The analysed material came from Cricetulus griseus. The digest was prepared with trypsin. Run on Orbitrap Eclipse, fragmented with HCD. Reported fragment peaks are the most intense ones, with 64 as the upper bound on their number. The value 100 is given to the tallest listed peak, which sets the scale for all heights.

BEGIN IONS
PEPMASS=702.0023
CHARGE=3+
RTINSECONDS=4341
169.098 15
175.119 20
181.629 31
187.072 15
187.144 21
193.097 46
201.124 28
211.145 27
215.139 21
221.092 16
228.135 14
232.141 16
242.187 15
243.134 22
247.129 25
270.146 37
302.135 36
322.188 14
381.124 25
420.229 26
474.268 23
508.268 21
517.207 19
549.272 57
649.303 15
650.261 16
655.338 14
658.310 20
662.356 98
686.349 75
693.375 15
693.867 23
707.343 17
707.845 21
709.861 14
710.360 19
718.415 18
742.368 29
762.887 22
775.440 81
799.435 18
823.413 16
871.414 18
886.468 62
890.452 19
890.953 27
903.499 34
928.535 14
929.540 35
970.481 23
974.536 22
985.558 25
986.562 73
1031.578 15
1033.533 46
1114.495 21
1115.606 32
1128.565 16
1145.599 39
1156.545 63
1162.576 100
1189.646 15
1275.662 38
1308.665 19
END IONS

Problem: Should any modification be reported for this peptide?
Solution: Yes. To report: carbamidomethylation on C3 and carbamidomethylation on C16.

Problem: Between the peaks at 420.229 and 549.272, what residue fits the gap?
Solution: Gap: 129.043 | Match: glutamate (E) | Residue mass: 129.043

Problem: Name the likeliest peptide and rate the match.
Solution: GYC(cam)STVQYGNAQIIEC(cam)LK
ID confidence: 99%

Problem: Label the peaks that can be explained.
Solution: y3 at 420.229, y4 at 549.272, y5 at 662.356, y6 at 775.440, y7 at 903.499, y8 at 974.536, y10 at 1145.599, y11 at 1308.665, b2 at 221.092, b3 at 381.124, y7-NH3 at 886.468, y10-NH3 at 1128.565, y12-H2O(2+) at 709.861, b6-H2O at 650.261, a2 at 193.097, y12-H2O(2+) M+1 at 710.360
Likely co-fragmented peptide: KIEFSLPDLEGR/2 at m/z 702.38, with y1 at 175.119, y2 at 232.141, b2 at 242.187, y4 at 474.268, y6 at 686.349, b6 at 718.415, y7 at 799.435, y9 at 1033.533, y10 at 1162.576, y11 at 1275.662